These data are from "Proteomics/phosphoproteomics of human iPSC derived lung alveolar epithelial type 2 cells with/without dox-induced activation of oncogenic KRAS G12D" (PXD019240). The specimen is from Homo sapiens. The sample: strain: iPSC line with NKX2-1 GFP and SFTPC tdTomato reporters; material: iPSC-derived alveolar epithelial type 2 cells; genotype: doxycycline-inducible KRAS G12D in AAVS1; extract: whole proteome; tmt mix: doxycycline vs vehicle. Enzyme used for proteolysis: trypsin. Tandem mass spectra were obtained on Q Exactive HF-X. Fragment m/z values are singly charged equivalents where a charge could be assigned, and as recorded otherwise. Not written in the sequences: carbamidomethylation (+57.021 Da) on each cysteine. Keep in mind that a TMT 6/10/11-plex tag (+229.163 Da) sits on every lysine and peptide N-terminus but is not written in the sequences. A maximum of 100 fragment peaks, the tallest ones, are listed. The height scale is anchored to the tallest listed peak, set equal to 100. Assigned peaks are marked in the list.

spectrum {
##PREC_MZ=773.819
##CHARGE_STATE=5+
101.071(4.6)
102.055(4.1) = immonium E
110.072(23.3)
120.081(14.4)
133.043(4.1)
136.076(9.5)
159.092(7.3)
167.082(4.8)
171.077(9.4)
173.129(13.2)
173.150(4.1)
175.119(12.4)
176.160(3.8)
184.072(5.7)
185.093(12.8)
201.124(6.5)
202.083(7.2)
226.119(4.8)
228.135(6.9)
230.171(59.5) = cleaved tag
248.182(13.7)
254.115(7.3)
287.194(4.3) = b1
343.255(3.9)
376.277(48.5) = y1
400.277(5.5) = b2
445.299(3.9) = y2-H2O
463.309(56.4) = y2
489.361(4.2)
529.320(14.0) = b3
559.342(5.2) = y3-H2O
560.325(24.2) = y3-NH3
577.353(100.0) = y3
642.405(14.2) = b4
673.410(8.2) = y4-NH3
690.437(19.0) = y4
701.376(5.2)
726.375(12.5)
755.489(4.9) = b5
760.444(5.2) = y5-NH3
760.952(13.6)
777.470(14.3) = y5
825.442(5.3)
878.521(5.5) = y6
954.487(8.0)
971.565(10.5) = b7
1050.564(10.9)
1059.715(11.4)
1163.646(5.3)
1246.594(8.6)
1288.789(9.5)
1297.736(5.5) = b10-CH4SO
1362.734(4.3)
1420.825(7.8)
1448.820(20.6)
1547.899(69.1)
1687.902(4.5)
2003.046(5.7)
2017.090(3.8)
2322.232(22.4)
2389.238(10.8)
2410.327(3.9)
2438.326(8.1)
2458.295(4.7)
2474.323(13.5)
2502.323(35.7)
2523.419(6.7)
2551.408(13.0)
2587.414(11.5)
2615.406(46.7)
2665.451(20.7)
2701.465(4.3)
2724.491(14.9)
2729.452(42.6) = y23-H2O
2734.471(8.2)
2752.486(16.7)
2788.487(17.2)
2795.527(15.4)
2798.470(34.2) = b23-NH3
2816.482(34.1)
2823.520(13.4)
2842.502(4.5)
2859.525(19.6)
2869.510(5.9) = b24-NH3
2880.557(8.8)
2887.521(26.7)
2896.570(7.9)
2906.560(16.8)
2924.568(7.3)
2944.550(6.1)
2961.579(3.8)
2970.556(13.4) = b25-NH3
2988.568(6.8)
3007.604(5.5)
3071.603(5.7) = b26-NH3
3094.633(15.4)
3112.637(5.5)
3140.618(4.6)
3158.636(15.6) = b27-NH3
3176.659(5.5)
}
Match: GIEILTDM[+15.9949]SRPVELSDRETLLNSATTSLNSK
Posterior probability: 90%
Modifications: oxidation on M8 | Explained intensity: 38% | Bond coverage: 12 of 30 | Stretches of unproven order: T6-D7, M8-T25